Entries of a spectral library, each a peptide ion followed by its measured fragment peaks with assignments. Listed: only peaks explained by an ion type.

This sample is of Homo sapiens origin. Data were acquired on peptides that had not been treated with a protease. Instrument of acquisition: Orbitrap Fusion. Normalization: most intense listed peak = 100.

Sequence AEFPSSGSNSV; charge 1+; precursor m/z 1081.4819
157.097  7 (int. PS-CO)
167.081  7 (int. PS-H2O)
173.092  6 (a2)
185.092  9 (int. PS)
201.087  25 (b2)
202.083  6 (int. SN)
217.134  8 (int. FP-CO)
245.129  6 (int. FP)
254.113  19 (int. PSS-H2O)
272.124  10 (int. PSS)
329.146  10 (int. PSSG)
332.161  5 (int. FPS)
346.136  10 (int. SGSN)
348.155  9 (b3)
388.183  6 (y4-H2O)
416.178  14 (int. PSSGS)
445.207  10 (b4)
446.188  6 (y5-NH3)
530.222  22 (int. PSSGSN)
532.237  9 (b5)
533.221  12 (y6-NH3)
550.247  8 (y6)
601.260  6 (b6-H2O)
619.273  7 (b6)
620.253  7 (y7-NH3)
637.279  7 (y7)
716.322  22 (y8-H2O)
717.307  28 (y8-NH3)
734.332  100 (y8)
863.388  6 (y9-H2O)
864.377  9 (y9-NH3)
881.403  24 (y9)
Confidence in the match: firm

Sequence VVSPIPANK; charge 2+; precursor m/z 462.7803
129.102  7 (y1-H2O)
141.102  2 (int. PA-CO)
147.113  4 (y1)
157.097  6 (int. SP-CO)
167.081  1 (int. SP-H2O)
169.098  6 (int. PA)
171.150  44 (a2)
183.150  7 (int. PI-CO)
185.093  7 (int. SP)
187.108  1 (int. VS)
199.144  15 (b2)
211.144  4 (int. PI)
243.146  2 (y2-H2O)
244.130  5 (y2-NH3)
261.156  18 (y2)
280.166  4 (int. SPI-H2O)
283.140  13 (int. PAN)
298.177  1 (int. SPI)
320.196  2 (y6++)
332.193  5 (y3)
411.236  5 (y4-H2O)
412.220  8 (y4-NH3)
429.246  100 (y4)
542.331  8 (y5)
639.382  10 (y6)
708.404  1 (y7-H2O)
726.415  19 (y7)
825.480  2 (y8)
Confidence in the match: firm

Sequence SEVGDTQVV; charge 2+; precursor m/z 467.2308
101.071  14 (immonium Q)
102.055  3 (immonium E)
118.087  49 (y1)
129.102  3 (int. VG-CO)
157.098  6 (int. VG)
189.088  63 (a2)
199.072  10 (b2-H2O)
217.082  100 (b2)
217.155  22 (y2)
230.114  24 (int. TQ)
256.093  14 (int. GDT-H2O)
272.124  36 (int. VGD)
274.104  17 (int. GDT)
298.140  10 (b3-H2O)
316.151  22 (b3)
329.183  3 (int. TQV)
355.162  21 (b4-H2O)
373.172  24 (b4)
402.165  9 (int. GDTQ)
470.190  12 (b5-H2O)
488.200  18 (b5)
571.236  15 (b6-H2O)
589.248  14 (b6)
699.297  16 (b7-H2O)
717.309  7 (b7)
Confidence in the match: firm

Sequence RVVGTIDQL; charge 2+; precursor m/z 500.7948
132.102  13 (y1)
197.129  11 (int. TI-H2O)
201.124  14 (int. ID-CO)
215.140  9 (int. TI)
229.119  4 (int. ID)
242.151  11 (y2-H2O)
243.134  28 (y2-NH3)
244.092  13 (int. DQ)
327.251  5 (a3)
355.246  9 (b3)
358.161  8 (y3-NH3)
412.267  9 (b4)
485.320  15 (a5)
495.305  24 (b5-H2O)
513.315  60 (b5)
598.405  64 (a6)
626.401  42 (b6)
724.400  3 (b7-NH3)
741.427  100 (b7)
841.493  6 (a8)
869.487  19 (b8)
Confidence in the match: firm

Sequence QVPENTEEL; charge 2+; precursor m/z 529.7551
102.055  59 (immonium E)
132.102  70 (y1)
200.139  52 (a2)
210.124  17 (b2-H2O)
211.108  7 (b2-NH3)
228.135  17 (b2)
243.134  100 (y2-H2O)
327.130  14 (int. ENT-H2O)
341.146  83 (int. PEN)
345.141  7 (int. ENT)
436.218  11 (b4-H2O)
442.194  42 (int. PENT)
550.263  12 (b5-H2O)
568.272  9 (b5)
571.237  43 (int. PENTE)
651.310  17 (b6-H2O)
652.294  15 (b6-NH3)
669.320  7 (b6)
700.279  24 (int. PENTEE)
780.354  18 (b7-H2O)
798.361  7 (b7)
909.395  8 (b8-H2O)
Confidence in the match: firm